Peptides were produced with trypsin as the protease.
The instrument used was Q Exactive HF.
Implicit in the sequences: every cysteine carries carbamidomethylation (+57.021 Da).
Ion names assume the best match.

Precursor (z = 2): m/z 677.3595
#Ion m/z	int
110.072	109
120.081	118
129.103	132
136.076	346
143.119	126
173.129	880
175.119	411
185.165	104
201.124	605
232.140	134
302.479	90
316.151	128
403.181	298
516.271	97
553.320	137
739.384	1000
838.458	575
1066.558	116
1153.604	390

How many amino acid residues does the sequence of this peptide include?
Length: 13 residues.

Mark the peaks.
mz,ion
175.12,y1+ +R
553.32,y5+
739.38,y7+ +GE
838.46,y8+ +V
1066.56,y10+ +DL
1153.60,y11+ +S
201.12,b2+ +SL
403.18,b4+ +SD
516.27,b5+ +L
173.13,a2+
316.15,internal LSD
110.07,imm(H)

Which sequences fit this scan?
SLSDLVGEGALHR
Certainty: very high